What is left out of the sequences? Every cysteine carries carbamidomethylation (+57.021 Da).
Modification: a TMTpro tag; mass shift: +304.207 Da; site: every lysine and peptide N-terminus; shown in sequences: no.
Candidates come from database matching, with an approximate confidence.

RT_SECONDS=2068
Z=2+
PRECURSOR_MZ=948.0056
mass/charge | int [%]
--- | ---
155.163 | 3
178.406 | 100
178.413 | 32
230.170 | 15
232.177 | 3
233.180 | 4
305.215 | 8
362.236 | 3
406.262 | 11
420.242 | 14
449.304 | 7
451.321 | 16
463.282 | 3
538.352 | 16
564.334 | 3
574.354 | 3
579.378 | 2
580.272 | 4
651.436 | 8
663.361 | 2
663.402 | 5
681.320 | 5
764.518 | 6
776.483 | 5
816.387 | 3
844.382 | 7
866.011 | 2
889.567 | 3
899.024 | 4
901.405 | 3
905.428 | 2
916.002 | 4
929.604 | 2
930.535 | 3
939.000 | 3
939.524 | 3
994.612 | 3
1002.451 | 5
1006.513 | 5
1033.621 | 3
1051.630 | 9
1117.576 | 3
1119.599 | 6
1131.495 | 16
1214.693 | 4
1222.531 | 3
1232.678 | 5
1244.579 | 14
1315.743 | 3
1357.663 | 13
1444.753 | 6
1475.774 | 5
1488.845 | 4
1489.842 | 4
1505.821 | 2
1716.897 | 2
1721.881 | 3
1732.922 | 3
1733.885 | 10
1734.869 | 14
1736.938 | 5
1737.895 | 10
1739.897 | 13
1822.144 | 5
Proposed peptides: {"DCTYGTEIISK": 0.99}
Elemental formula: C70[13C]14H137N15[15N]4O27S
Theoretical neutral mass: 1894.0003 Da
Precursor error: -1.9 ppm
Matched intensity: 34%
Bond coverage: 10 of 10
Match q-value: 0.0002
Protein: Tuftelin-interacting protein 11 (TFIP11, Q9UBB9)
Organism: Homo sapiens
Neutral mass: 1893.997 Da
Peak identities: 305.22 [intact tag], 420.24 [b1], 451.32 [y1], 538.35 [y2], 580.27 [b2], 651.44 [y3], 681.32 [b3], 764.52 [y4], 816.39 [a4], 844.38 [b4], 901.41 [b5], 939.00 [precursor-H2O++], 994.61 [y6], 1002.45 [b6], 1033.62 [y7-H2O], 1051.63 [y7], 1131.50 [b7], 1214.69 [y8], 1244.58 [b8], 1315.74 [y9], 1357.66 [b9], 1475.77 [y10]

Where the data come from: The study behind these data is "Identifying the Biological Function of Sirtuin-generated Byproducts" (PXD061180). The sample under study is from Homo sapiens. Sample details: strain: HCT116; material: cell lysate; extract: soluble fraction after 48-58 °C heat gradient; multiplexed treatments: water control, O-acetyl-ADP-ribose, ADP-ribose, nicotinamide, NAD, AMP (1 mM each). The protease here was trypsin. MS2 spectra: HCD, acquired on Orbitrap Fusion Lumos.